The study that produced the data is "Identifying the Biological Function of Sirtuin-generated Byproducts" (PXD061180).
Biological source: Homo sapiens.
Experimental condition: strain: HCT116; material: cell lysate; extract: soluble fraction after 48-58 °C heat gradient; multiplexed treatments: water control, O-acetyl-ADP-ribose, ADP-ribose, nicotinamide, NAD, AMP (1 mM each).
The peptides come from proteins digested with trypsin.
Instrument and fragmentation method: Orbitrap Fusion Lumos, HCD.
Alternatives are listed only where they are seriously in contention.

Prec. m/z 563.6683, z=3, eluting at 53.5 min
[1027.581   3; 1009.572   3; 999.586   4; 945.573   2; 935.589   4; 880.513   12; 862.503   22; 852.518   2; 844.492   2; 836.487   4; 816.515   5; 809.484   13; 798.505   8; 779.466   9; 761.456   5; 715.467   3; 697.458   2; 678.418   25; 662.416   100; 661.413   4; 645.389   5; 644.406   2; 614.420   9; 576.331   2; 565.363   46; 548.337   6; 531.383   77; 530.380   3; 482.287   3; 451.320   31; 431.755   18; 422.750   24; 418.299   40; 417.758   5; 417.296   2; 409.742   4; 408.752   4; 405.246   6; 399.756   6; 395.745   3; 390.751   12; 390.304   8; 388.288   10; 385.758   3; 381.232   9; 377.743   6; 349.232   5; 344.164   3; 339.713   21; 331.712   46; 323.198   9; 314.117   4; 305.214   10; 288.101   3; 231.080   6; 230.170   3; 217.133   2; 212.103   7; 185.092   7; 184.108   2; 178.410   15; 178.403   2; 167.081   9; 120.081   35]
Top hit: (tmtpro)-ILM(ox)TTFPNK(tmtpro), 0.99
Modifications: a TMTpro tag on the N-terminus, oxidation on M3 and a TMTpro tag on K9
Molecular formula: C65[13C]14H131N13[15N]4O20S
Monoisotopic mass: 1687.9828 Da
Precursor error: +0.2 ppm
Cleavages seen: 8 of 8
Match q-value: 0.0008
Protein match: NSFL1 cofactor p47 (NSFL1C, Q9UNZ2)
Measured neutral mass: 1687.983 Da
Cleavage: one end was not made by the enzyme
What each peak is: 662.416 y3+ | 531.383 b2+ | 565.363 y2+ | 331.712 y3++ | 418.299 b1+ | 120.081 F immonium | 451.320 y1+ | 678.418 b3+ | 862.503 b5-H2O+ | 809.484 y4+ | 880.513 b5+ | 305.214 cleaved tag | 323.198 y3-NH3++ | 614.420 b3-CH4SO+ | 779.466 b4+ | 390.304 a1+ | 212.103 internal-PN | 548.337 y2-NH3+ | 405.246 y4++ | 761.456 b4-H2O+ | 816.515 b5-CH4SO+ | 645.389 y3-NH3+ | 999.586 a6+ | 1009.572 b6-H2O+ | 715.467 b4-CH4SO+ | 1027.581 b6+ | 184.108 internal-PN-CO | 852.518 a5+ | 644.406 y3-H2O+